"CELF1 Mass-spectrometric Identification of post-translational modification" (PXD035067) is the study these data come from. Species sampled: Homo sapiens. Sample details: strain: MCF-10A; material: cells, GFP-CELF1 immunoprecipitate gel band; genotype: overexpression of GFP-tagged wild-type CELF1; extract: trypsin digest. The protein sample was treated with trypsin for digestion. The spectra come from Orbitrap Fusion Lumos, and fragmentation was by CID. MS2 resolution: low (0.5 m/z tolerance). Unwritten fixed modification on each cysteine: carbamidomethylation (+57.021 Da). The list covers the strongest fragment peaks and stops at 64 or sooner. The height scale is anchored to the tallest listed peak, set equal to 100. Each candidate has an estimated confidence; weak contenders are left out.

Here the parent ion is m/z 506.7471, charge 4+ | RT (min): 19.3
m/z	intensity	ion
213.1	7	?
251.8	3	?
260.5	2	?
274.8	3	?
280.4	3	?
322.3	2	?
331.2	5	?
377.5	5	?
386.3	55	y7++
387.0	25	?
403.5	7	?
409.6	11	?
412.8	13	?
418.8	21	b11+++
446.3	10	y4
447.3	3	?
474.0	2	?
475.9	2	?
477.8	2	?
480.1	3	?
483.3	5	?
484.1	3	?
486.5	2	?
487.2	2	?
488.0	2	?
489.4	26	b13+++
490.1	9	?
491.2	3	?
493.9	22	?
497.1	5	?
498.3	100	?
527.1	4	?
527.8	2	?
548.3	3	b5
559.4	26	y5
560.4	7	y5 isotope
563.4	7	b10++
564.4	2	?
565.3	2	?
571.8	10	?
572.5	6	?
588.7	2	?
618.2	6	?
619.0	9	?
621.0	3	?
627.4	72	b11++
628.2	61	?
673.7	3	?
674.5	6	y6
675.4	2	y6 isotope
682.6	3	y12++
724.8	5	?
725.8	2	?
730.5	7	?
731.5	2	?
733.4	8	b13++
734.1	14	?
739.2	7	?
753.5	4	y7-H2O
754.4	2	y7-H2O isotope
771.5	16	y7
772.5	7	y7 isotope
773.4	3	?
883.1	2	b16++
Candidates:
  KM(ox)NGTLDHPDQPDLDAIK | confident, 99%
Precursor error: -4.3 ppm | Backbone bonds with an ion: 8 of 17 | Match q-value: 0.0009 | From protein: Isoform 4 of CUGBP Elav-like family member 1 (CELF1, Q92879-4) | Measured neutral mass: 2022.959 Da | Order taken from the database: K1-T5, D7-D10, D15-A16, I17-K18